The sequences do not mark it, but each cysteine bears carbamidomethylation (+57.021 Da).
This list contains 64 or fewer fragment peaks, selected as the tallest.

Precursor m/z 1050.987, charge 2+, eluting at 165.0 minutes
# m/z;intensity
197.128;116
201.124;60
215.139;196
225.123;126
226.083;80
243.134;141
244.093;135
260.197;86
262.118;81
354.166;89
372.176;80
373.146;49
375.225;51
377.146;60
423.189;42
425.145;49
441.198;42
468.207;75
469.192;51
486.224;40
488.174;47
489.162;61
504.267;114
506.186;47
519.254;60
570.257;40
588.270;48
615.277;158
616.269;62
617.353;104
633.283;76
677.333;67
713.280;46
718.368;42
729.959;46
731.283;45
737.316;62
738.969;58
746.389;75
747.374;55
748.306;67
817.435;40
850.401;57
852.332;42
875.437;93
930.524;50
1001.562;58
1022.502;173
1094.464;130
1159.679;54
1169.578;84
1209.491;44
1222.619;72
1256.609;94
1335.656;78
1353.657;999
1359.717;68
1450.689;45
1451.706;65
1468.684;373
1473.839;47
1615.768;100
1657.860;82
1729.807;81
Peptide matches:
1. ELENFDPSFFEEIEDLK (prob. 0.99)
Mods: none
Molecular formula: C96H137N19O34
Share of listed intensity explained: 73%
Protein's organism: Homo sapiens
Neutral mass: 2099.959 Da
Order not fixed by the main ion series: E1-L2, L16-K17
Explained peaks: 260.197 (y_2), 375.225 (y_3), 504.267 (y_4), 617.353 (y_5), 746.389 (y_6), 875.437 (y_7), 1022.502 (y_8), 1169.578 (y_9), 1256.609 (y_10), 1353.657 (y_11), 677.333 (y_11^2+), 1468.684 (y_12), 1615.768 (y_13), 1729.807 (y_14), 243.134 (b_2), 372.176 (b_3), 486.224 (b_4), 633.283 (b_5), 748.306 (b_6), 1335.656 (y_11-H2O), 1450.689 (y_12-H2O), 225.123 (b_2-H2O), 354.166 (b_3-H2O), 468.207 (b_4-H2O), 469.192 (b_4-NH3), 615.277 (b_5-H2O), 616.269 (b_5-NH3), 731.283 (b_6-NH3), 1209.491 (b_10-NH3), 215.139 (a_2), 226.083 (int. EN-H2O), 244.093 (int. EN), 262.118 (int. NF), 377.146 (int. NFD), 506.186 (int. ENFD), 737.316 (int. PSFFEE)

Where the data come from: This sample is of Homo sapiens origin. Digested with trypsin. The peptide ions were fragmented by HCD.